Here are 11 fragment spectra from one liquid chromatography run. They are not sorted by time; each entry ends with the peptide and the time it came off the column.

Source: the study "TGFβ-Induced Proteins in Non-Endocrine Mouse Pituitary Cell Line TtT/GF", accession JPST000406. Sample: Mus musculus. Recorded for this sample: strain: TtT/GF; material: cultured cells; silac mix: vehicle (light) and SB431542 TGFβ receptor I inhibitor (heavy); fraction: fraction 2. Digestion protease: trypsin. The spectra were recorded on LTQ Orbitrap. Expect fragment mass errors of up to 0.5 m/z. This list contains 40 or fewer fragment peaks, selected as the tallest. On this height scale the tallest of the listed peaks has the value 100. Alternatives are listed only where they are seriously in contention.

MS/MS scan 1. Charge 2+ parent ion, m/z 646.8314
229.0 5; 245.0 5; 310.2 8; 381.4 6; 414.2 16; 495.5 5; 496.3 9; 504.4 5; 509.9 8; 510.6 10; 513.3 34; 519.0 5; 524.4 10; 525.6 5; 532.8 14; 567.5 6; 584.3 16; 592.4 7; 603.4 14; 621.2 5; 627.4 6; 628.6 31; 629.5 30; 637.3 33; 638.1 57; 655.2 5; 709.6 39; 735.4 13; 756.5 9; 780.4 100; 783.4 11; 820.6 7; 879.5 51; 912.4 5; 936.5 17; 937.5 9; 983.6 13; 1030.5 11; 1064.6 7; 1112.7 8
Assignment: DLGQVAAQEAER(+6) (confidence 99%)
Peak labels: b2 229.0; y2 310.2; y3 381.4; b4 414.2; b5-NH3 496.3; y9++ 504.4; y4 510.6; b5 513.3; y10++ 532.8; b6-NH3 567.5; b6 584.3; y5-NH3 621.2; a7 627.4; p-H2O++ 638.1; b7 655.2; y6 709.6; y7 780.4; b8 783.4; y8 879.5; b9 912.4; b10 983.6; y10 1064.6; b11 1112.7
tR = 39.9 min

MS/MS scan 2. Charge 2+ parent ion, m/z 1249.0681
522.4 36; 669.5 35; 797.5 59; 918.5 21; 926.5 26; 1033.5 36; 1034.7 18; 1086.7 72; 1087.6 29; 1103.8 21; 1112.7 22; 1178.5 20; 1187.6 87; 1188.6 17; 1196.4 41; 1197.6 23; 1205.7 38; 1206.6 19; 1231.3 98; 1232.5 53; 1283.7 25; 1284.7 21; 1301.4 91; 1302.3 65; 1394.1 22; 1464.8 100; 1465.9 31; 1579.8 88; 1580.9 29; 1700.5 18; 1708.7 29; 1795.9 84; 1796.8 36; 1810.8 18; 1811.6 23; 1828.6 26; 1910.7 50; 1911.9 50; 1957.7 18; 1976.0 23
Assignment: LC(cam)SLLDSEDYNTC(cam)EGAFGALQK(+6) (confidence 99%)
Peak labels: y5 522.4; y6 669.5; y8 797.5; b8 918.5; y9 926.5; b9 1033.5; y10 1086.7; y10 isotope 1087.6; y20-H2O++ 1103.8; y20++ 1112.7; b10-H2O 1178.5; y11 1187.6; y11 isotope 1188.6; b10 1196.4; b10 isotope 1197.6; y12-H2O 1283.7; y12-H2O isotope 1284.7; y12 1301.4; y12 isotope 1302.3; y13 1464.8; y13 isotope 1465.9; y14 1579.8; y14 isotope 1580.9; b14 1700.5; y15 1708.7; y16 1795.9; y16 isotope 1796.8; b16-H2O 1810.8; b16-NH3 1811.6; b16 1828.6; y17 1910.7; b17-H2O 1957.7; b17 1976.0
tR = 75.8 min

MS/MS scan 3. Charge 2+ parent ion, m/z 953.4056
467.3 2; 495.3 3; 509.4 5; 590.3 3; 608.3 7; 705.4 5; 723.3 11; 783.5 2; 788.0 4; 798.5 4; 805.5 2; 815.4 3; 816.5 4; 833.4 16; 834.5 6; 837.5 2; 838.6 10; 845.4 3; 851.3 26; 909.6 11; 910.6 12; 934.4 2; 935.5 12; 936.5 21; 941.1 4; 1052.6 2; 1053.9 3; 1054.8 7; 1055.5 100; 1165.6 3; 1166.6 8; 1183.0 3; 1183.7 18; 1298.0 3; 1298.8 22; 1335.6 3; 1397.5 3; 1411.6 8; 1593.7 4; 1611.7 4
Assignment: TDDYLDQPC(cam)C(cam)ETINR(+6) (confidence 99%)
Peak labels: a4 467.3; b4 495.3; y4 509.4; b5-H2O 590.3; b5 608.3; b6-H2O 705.4; b6 723.3; y12++ 788.0; y6 798.5; b7-H2O 833.4; b7-H2O isotope 834.5; y13++ 845.4; b7 851.3; y8 1055.5; y9-H2O 1165.6; y9-NH3 1166.6; y9 1183.7; y10 1298.8; b11 1397.5; y11 1411.6; b13-H2O 1593.7; b13 1611.7
tR = 45.1 min

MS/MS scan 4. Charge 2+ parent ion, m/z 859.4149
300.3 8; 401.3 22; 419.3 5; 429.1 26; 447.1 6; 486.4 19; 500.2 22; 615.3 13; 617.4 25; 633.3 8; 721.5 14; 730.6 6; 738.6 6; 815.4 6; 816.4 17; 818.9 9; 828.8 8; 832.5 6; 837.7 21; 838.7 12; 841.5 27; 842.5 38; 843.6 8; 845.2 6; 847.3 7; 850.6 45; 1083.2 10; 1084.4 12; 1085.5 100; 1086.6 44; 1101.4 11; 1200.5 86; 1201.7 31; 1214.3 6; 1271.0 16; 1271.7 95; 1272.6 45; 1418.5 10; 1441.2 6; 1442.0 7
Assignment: EFGIADPEEIMWFK(+6) (confidence 99%)
Peak labels: y2 300.3; a4 419.3; b4-H2O 429.1; b4 447.1; y3 486.4; b5-H2O 500.2; b6-H2O 615.3; y4 617.4; b6 633.3; y12++ 721.5; y6-H2O or b8-H2O 841.5; y6-NH3 842.5; y6-NH3 isotope 843.6; p-H2O++ 850.6; y8 1085.5; y8 isotope 1086.6; b10 1101.4; y9 1200.5; y9 isotope 1201.7; y10 1271.7; y10 isotope 1272.6; b12 1418.5
tR = 94.0 min

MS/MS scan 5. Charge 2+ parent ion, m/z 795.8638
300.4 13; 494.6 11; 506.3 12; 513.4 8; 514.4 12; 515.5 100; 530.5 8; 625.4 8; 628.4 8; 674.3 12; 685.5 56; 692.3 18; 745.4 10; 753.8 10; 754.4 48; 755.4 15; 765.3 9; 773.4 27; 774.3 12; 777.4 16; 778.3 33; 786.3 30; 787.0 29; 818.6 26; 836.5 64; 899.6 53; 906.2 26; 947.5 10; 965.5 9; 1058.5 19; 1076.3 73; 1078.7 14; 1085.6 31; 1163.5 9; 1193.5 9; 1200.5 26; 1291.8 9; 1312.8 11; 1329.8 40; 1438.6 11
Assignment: TC(cam)EDWVDGISQFK(+6) (confidence 99%)
Peak labels: y2 300.4; b4 506.3; y4 515.5; y5 628.4; b5-H2O 674.3; y6 685.5; b5 692.3; y12++ 745.4; b6-H2O 773.4; b6-H2O isotope 774.3; p-H2O++ 787.0; y8 899.6; b7 906.2; b9-H2O 1058.5; b9 1076.3; y9 1085.6; b10 1163.5; y10 1200.5; b11 1291.8; y11-NH3 1312.8; y11 1329.8; b12 1438.6
tR = 70.7 min

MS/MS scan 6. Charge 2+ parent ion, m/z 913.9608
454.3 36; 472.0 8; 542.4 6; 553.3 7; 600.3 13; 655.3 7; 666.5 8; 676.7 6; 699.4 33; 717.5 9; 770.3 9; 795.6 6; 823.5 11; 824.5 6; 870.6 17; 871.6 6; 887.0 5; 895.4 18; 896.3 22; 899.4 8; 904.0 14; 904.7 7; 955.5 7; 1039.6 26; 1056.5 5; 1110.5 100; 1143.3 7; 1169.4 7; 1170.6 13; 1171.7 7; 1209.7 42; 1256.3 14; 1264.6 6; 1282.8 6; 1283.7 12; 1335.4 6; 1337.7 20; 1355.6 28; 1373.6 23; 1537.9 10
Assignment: EC(cam)SLQVAEDELVSTLK(+6) (confidence 99%)
Peak labels: y4 454.3; y5 553.3; b5-H2O 600.3; y6 666.5; b6-H2O 699.4; b7-H2O 770.3; y7 795.6; b8-H2O 899.4; y9 1039.6; y10 1110.5; b10-H2O 1143.3; y11 1209.7; y12 1337.7; b12-H2O 1355.6; b12 1373.6; y14 1537.9
tR = 87.9 min

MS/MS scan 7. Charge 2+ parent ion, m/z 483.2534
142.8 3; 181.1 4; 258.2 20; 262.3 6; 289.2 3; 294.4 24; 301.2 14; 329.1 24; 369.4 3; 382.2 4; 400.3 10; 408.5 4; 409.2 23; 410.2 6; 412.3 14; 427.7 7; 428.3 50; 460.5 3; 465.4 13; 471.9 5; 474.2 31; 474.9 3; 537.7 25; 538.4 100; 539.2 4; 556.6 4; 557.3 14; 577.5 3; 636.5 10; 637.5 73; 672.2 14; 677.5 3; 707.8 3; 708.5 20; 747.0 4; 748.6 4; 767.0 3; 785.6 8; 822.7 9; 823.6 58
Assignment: AADAVEDLR(+6) (confidence 99%)
Peak labels: y1 181.1; b3 258.2; y2 294.4; a4 301.2; b4 329.1; a5 400.3; y3 409.2; y7++ 412.3; b5 428.3; p-H2O++ 474.2; y4 538.4; b6 557.3; y5 637.5; b7 672.2; y6 708.5; b8 785.6; y7 823.6
tR = 31.3 min

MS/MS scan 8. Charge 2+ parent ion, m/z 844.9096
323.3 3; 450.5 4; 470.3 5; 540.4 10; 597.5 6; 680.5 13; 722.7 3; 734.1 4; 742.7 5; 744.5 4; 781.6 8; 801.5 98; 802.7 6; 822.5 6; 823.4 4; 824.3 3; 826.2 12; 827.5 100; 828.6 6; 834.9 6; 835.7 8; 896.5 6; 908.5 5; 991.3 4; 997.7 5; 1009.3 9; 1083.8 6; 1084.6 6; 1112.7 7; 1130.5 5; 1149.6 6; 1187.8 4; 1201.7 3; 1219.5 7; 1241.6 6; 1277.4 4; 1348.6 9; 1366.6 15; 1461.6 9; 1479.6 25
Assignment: GFNEEDTDTPLFIGK(+6) (confidence 99%)
Peak labels: y3 323.3; y4 470.3; y6 680.5; y13-H2O++ 734.1; y7 781.6; p-H2O++ 835.7; y8 896.5; b8 908.5; b9-H2O 991.3; y9 997.7; b9 1009.3; y10 1112.7; b11-H2O 1201.7; b11 1219.5; y11 1241.6; b12-H2O 1348.6; b12 1366.6; b13-H2O 1461.6; b13 1479.6
tR = 64.8 min

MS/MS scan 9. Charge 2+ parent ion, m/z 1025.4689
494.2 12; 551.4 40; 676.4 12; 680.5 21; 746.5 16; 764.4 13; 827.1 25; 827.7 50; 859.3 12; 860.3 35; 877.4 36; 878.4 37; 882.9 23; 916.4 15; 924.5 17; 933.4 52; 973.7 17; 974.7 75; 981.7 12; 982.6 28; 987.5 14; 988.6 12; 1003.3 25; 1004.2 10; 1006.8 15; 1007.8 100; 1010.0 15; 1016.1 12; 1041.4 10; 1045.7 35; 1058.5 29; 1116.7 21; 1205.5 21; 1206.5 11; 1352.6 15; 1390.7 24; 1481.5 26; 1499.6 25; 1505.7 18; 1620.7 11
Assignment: LATGSDDNC(cam)AAFFEGPPFK(+6) (confidence 99%)
Peak labels: y4 494.2; y5 551.4; y6 680.5; a8 746.5; y7 827.7; y16++ 882.9; b9-H2O 916.4; y17-H2O++ 924.5; y17++ 933.4; y8 974.7; b10-H2O 987.5; y9 1045.7; b11-H2O 1058.5; y10 1116.7; b12-H2O 1205.5; b13-H2O 1352.6; y12 1390.7; b14 1499.6; y13 1505.7; y14 1620.7
tR = 72.7 min

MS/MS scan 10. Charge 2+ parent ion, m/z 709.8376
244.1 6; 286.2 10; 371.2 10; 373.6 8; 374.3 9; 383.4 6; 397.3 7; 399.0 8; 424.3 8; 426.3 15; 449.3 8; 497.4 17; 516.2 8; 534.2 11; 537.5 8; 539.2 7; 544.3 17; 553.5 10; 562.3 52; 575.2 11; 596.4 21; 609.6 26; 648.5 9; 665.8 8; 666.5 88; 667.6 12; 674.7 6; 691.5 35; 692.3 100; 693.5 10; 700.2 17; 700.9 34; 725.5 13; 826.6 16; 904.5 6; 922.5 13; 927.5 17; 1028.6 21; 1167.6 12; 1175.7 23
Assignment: DQFTTTEVNMAR(+6) (confidence 99%)
Peak labels: b2 244.1; b3-NH3 374.3; y3 383.4; y4 497.4; b5-H2O 575.2; y5 596.4; p-H2O++ 700.9; y6 725.5; y7 826.6; b8-H2O 904.5; b8 922.5; y8 927.5; y9 1028.6; b10 1167.6; y10 1175.7
tR = 44.2 min

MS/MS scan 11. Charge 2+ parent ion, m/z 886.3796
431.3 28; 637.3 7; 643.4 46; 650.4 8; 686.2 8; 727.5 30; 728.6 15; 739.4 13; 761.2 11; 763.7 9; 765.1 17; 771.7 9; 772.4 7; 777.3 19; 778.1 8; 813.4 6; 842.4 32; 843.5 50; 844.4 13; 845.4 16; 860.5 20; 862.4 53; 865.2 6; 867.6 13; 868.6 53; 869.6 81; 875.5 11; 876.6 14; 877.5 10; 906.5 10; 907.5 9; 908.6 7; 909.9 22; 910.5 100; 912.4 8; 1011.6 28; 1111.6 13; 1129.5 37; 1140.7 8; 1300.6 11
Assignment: DINEC(cam)ETPGIC(cam)MNGR(+6) (confidence 99%)
Peak labels: y5 643.4; y6-NH3 739.4; b6 761.2; y13++ 772.4; y7 813.4; b7-NH3 845.4; b7 862.4; y8 910.5; y9 1011.6; b10-H2O 1111.6; b10 1129.5; y10 1140.7; y11 1300.6
tR = 45.6 min